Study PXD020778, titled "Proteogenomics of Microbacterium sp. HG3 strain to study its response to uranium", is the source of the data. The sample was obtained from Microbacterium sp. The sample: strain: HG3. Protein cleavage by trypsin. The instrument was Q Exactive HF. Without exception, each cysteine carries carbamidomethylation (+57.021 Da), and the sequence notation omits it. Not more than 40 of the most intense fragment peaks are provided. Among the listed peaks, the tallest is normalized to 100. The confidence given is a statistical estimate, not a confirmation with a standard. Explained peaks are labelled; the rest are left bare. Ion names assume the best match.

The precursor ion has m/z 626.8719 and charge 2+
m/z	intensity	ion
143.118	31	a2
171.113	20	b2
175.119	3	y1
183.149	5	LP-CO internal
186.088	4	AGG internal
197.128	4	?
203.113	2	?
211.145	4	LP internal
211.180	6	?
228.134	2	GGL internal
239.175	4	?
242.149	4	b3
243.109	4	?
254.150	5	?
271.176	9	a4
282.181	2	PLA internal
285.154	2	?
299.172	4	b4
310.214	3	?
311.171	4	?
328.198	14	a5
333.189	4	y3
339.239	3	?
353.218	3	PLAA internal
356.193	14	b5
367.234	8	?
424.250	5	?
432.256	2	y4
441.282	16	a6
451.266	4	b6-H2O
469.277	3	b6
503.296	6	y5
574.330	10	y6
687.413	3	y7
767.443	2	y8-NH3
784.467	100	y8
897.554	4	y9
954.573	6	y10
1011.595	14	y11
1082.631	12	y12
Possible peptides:
1. GIAGGLPLAAVTGR	99%
Mass error: -0.5 ppm
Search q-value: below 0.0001
Observed mass: 1251.729 Da